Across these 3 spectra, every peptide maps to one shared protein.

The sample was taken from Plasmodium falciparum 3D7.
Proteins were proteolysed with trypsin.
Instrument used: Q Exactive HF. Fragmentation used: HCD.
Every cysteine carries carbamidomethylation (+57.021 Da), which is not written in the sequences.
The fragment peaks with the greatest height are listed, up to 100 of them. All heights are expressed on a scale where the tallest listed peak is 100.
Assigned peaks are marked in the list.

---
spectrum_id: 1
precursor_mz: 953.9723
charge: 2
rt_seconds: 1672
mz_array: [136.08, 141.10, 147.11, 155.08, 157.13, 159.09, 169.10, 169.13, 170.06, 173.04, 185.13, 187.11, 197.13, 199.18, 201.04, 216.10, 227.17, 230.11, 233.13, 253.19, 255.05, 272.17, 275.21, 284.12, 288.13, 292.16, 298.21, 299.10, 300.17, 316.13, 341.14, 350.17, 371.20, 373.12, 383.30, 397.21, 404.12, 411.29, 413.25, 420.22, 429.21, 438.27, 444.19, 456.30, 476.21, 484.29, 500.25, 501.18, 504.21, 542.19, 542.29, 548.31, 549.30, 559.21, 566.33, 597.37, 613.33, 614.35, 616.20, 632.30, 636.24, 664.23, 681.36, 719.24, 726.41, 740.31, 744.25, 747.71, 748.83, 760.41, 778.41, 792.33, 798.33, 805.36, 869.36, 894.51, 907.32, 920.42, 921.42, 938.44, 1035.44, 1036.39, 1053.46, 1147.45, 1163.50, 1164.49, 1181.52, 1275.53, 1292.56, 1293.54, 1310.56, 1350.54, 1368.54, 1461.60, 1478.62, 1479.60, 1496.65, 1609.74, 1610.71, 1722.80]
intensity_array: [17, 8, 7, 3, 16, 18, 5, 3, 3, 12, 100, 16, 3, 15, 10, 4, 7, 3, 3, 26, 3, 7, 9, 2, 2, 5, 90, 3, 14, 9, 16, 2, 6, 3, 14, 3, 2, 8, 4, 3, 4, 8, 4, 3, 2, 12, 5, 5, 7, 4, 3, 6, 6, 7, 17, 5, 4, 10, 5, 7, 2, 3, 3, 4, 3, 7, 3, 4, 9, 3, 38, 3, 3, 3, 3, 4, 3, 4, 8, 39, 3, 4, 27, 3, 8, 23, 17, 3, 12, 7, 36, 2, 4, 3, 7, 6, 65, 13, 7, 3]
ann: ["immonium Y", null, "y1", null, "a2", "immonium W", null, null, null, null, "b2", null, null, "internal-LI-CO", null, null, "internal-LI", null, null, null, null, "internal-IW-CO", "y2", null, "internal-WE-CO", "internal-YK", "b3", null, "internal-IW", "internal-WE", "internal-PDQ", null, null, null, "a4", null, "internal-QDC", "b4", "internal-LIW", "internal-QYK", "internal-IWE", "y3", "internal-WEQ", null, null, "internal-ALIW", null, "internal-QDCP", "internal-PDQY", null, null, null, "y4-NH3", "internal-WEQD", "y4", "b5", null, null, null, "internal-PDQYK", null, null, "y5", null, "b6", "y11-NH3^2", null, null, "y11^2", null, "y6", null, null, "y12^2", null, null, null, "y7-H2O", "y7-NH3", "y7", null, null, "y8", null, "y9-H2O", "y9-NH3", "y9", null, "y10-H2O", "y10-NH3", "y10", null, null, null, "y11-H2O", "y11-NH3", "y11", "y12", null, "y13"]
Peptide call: IALIWEQDCPDQYKK
Assignment confidence: very high

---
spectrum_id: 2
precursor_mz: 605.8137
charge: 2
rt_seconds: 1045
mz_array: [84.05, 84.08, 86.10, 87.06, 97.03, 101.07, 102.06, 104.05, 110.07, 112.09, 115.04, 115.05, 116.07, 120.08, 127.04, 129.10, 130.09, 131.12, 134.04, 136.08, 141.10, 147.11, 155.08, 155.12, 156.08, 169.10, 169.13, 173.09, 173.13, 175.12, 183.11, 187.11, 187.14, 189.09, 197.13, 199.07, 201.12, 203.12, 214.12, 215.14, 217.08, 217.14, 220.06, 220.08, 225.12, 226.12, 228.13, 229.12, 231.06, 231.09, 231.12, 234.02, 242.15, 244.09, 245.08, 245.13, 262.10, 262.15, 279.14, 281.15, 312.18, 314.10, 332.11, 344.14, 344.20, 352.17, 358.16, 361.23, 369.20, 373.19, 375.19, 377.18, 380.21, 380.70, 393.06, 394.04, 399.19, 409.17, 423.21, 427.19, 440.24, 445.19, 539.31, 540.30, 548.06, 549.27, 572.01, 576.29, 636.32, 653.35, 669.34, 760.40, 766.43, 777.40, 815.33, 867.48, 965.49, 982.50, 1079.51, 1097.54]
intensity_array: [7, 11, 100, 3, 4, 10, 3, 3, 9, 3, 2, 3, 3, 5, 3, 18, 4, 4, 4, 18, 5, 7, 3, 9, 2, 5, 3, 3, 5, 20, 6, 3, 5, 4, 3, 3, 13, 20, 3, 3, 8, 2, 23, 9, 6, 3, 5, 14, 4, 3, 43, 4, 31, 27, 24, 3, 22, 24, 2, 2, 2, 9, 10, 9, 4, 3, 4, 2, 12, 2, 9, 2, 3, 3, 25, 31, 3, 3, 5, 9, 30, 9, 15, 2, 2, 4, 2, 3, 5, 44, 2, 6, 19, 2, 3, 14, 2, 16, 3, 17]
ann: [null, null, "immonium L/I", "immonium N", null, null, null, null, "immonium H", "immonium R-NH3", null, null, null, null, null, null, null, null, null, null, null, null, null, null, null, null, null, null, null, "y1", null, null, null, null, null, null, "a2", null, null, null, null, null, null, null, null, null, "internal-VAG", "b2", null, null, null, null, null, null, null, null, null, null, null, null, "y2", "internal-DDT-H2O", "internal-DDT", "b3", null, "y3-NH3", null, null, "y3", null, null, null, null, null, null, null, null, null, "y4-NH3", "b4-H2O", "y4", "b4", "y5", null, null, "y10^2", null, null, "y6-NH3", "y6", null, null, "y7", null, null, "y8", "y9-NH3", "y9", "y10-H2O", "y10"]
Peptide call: IDDTLNVAGHR
Assignment confidence: very high

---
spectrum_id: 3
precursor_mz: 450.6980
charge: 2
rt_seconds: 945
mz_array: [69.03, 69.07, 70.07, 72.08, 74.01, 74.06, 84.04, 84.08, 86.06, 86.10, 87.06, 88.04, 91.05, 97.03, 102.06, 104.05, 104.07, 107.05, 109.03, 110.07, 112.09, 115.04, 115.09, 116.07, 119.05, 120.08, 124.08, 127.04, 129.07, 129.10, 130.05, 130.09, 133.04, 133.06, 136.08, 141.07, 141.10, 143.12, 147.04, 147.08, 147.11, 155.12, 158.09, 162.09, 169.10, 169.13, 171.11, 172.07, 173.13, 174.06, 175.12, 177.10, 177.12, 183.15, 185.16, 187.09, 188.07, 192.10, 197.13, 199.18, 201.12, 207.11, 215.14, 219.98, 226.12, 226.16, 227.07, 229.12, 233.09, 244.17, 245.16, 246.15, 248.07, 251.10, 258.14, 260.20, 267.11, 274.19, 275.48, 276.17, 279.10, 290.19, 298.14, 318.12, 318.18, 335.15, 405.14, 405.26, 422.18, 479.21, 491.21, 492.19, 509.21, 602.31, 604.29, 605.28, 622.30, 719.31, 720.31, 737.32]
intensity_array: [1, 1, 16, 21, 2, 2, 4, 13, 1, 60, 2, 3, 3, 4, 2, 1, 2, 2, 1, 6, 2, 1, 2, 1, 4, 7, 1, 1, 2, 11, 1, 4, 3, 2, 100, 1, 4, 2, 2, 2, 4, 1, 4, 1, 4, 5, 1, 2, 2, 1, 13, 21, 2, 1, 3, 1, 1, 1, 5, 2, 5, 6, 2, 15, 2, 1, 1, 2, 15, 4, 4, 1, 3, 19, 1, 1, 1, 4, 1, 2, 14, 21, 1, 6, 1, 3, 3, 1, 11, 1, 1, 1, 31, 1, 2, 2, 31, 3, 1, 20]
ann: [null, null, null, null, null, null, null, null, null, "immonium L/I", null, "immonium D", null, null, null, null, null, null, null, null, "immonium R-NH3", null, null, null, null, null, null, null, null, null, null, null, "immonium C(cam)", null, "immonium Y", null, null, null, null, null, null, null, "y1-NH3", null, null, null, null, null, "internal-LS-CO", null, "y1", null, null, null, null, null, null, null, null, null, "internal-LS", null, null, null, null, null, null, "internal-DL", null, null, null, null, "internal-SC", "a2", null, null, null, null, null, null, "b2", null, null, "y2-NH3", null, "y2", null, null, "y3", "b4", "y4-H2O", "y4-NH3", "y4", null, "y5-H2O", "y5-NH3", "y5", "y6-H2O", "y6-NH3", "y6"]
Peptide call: YDLSSCR
Assignment confidence: very high

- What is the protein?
  acetate--CoA ligase (PF3D7_0627800, C6KTB4).

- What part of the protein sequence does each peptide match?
  IALIWEQDCPDQYKK (127-141), YDLSSCR (667-673), IDDTLNVAGHR (810-820).

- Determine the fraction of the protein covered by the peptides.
  That is 33 of 997 residues, so 3%.